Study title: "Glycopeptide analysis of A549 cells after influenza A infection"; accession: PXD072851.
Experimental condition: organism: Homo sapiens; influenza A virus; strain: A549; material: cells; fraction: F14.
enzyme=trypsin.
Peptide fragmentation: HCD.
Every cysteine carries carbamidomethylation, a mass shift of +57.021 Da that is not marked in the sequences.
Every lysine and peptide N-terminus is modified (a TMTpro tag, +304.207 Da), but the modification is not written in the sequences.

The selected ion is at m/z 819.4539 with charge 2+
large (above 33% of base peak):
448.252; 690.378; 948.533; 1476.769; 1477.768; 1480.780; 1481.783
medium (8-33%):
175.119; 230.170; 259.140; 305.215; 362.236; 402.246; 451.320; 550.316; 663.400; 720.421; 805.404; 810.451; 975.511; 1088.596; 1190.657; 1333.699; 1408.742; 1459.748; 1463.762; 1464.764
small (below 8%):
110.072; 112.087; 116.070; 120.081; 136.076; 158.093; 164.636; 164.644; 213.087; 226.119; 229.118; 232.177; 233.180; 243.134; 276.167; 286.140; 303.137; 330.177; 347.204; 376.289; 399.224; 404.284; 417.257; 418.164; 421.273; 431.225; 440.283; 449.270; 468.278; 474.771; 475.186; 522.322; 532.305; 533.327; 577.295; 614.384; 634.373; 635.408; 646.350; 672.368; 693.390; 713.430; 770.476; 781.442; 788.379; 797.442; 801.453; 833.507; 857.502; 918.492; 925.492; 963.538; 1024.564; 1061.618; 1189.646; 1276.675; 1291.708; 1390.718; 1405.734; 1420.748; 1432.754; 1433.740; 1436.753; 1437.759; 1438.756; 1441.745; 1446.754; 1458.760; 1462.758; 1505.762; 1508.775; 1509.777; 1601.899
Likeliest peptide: GSTLGLDIETATR
How sure: confident, 99%
Formula: C63[13C]7H121N17[15N]2O25; Monoisotopic mass: 1636.8957 Da; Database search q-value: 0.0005; Measured neutral mass: 1636.893 Da; Order not shown by the fragments: none
Marked peaks: 690.378 (y6), 948.533 (b7), 448.252 (y4), 175.119 (y1), 975.511 (y9), 663.400 (b4), 720.421 (b5), 305.215 (tag ion), 550.316 (b3), 810.451 (p-H2O²⁺), 362.236 (b1), 1190.657 (b9), 805.404 (y7), 259.140 (y2-NH3), 1088.596 (y10), 833.507 (b6), 449.270 (b2), 158.093 (y1-NH3), 1276.675 (y12), 1189.646 (y11), 347.204 (y3), 1061.618 (b8), 577.295 (y5), 286.140 (int GLD), 112.087 (imm. R-NH3), 276.167 (y2), 330.177 (y3-NH3), 431.225 (y4-NH3), 635.408 (a4), 788.379 (y7-NH3), 672.368 (y6-H2O), 532.305 (b3-H2O), 918.492 (y8), 522.322 (a3), 399.224 (int LGLD), 1291.708 (b10), 243.134 (int IE), 229.118 (int LD), 421.273 (a2)